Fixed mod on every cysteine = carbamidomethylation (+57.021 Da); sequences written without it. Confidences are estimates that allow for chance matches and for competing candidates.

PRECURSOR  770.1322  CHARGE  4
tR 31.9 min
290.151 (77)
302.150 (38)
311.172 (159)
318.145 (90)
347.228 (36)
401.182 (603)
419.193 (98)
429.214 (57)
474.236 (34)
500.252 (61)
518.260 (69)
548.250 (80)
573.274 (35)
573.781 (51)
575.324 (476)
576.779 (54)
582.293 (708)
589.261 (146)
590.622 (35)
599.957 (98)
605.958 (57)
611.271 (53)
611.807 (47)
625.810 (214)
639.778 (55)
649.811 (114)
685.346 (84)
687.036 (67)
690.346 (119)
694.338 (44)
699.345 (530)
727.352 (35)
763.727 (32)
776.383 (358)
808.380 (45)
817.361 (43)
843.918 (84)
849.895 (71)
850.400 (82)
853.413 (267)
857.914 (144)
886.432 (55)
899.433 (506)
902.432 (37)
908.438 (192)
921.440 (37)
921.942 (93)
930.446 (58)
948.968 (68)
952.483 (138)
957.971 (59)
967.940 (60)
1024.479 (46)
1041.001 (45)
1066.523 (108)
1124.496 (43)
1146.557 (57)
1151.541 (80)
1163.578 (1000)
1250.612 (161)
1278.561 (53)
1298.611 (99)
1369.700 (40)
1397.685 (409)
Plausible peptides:
#1 VPGGPNVRDDSGVFPGYTVPNVYDPMISK	near certain
Molecular formula: C138H209N35O43S; Calculated monoisotopic mass: 3076.4964 Da; Organism: Myxococcus xanthus; Observed mass: 3076.500 Da; Stretches of unproven order: V1-G4, P5-G12, P15-G16, P25-M26, I27-K29
Marked peaks:
290.151 (77) "?"
302.150 (38) "int. FPG"
311.172 (159) "b4"
318.145 (90) "int. PGY"
347.228 (36) "y3"
401.182 (603) "?"
419.193 (98) "int. PGYT"
429.214 (57) "int. PMIS"
474.236 (34) "int. PNVY"
500.252 (61) "?"
518.260 (69) "int. PGYTV"
548.250 (80) "?"
573.274 (35) "?"
573.781 (51) "y10-NH3++"
575.324 (476) "y5"
576.779 (54) "?"
582.293 (708) "y10++"
589.261 (146) "int. PNVYD"
590.622 (35) "?"
599.957 (98) "?"
605.958 (57) "?"
611.271 (53) "?"
611.807 (47) "?"
625.810 (214) "b13++"
639.778 (55) "?"
649.811 (114) "?"
685.346 (84) "?"
687.036 (67) "?"
690.346 (119) "y6"
694.338 (44) "?"
699.345 (530) "b14++"
727.352 (35) "?"
763.727 (32) "?"
776.383 (358) "b16++"
808.380 (45) "?"
817.361 (43) "?"
843.918 (84) "?"
849.895 (71) "?"
850.400 (82) "?"
853.413 (267) "y7"
857.914 (144) "b17++"
886.432 (55) "?"
899.433 (506) "b18-H2O++"
902.432 (37) "?"
908.438 (192) "b18++"
921.440 (37) "?"
921.942 (93) "?"
930.446 (58) "?"
948.968 (68) "b19-H2O++"
952.483 (138) "y8"
957.971 (59) "b19++"
967.940 (60) "?"
1024.479 (46) "?"
1041.001 (45) "?"
1066.523 (108) "y9"
1124.496 (43) "?"
1146.557 (57) "y10-NH3"
1151.541 (80) "b12"
1163.578 (1000) "y10"
1250.612 (161) "b13"
1278.561 (53) "?"
1298.611 (99) "?"
1369.700 (40) "?"
1397.685 (409) "b14"

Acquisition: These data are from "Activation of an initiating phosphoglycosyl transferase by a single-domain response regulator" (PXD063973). The sample is from Myxococcus xanthus DK 1622. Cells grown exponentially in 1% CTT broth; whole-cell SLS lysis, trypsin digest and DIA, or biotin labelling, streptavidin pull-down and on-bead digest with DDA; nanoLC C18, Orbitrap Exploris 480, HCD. Recorded for this sample: strain: DK1622 background; material: cells. Digest: trypsin. Instrument: Orbitrap Exploris 480, HCD.